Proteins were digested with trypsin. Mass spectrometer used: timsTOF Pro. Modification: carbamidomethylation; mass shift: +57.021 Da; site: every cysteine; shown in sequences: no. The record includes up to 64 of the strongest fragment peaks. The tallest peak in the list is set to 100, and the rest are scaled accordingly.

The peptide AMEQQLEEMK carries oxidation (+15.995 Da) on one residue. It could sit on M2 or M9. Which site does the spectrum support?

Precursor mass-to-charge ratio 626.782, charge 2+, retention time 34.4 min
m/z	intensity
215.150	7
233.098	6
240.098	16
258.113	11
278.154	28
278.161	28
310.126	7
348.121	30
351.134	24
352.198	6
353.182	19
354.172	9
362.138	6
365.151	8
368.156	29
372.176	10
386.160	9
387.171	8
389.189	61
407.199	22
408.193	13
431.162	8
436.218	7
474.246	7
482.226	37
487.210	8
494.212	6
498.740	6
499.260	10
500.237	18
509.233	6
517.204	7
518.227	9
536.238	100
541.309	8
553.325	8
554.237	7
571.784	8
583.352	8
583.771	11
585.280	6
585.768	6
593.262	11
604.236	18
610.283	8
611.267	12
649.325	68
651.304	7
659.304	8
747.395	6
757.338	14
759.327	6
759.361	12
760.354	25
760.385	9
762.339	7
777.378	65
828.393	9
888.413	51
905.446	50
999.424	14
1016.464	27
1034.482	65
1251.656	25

Position of the modification: M2. Written out: AM[Oxidation]EQQLEEMK. When tested against y4 at 536.238, y5 at 649.325 and y6 at 777.378, the placement at M2 holds and the placement at M9 does not.

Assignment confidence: confident
Annotated peaks: y4 at 536.238; y5 at 649.325; y6 at 777.378; y8 at 1034.482; y6^2+ at 389.189; y7-17 at 888.413; y7 at 905.446; b3 at 348.121; y2 at 278.154; y8-18 at 1016.464; y6-17 at 760.354; y3 at 407.199; int. QLEE at 500.237; b5 at 604.236; y6-18 at 759.361; int. LEE at 372.176; y4-18 at 518.227; y8-17^2+ at 509.233